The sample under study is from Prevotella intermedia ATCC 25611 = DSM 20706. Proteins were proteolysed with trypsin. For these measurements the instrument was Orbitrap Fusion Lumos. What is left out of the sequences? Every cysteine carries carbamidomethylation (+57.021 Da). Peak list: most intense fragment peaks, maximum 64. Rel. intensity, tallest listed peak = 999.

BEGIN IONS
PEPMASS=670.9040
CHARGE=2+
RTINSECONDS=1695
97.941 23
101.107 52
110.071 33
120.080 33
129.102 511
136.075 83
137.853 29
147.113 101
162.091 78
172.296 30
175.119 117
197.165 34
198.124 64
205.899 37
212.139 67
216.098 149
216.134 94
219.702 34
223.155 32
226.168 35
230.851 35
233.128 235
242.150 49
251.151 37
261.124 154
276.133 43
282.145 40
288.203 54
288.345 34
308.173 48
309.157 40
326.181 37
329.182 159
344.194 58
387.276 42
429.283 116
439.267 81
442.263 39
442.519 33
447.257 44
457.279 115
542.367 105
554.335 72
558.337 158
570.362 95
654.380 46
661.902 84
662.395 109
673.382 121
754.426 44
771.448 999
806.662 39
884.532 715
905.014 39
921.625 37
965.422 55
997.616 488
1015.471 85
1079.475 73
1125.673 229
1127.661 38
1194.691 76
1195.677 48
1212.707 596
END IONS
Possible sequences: {"KSQLIVNGNVIR": "99%"}
Modifications: none
Calculated mass: 1339.7936 Da
Precursor mass error: -0.1 ppm
Intensity explained: 66%
Backbone bonds with an ion: 9 of 11
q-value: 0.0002
Observed mass: 1339.793 Da
Termini: one end was not made by the enzyme
Order not shown by the fragments: V6-N7, G8-N9
Marked peaks: 101.107 a1+; 175.119 y1+; 198.124 b2-H2O+; 216.098 internal SQ; 216.134 b2+; 242.150 internal QL; 288.203 y2+; 326.181 b3-H2O+; 329.182 internal SQL; 344.194 b3+; 387.276 y3+; 429.283 a4+; 439.267 b4-H2O+; 442.263 internal SQLI; 457.279 b4+; 542.367 a5+; 558.337 y5+; 570.362 b5+; 661.902 parent-H2O++; 662.395 parent-NH3++; 754.426 y7-NH3+; 771.448 y7+; 884.532 y8+; 997.616 y9+; 1125.673 y10+; 1194.691 y11-H2O+; 1195.677 y11-NH3+; 1212.707 y11+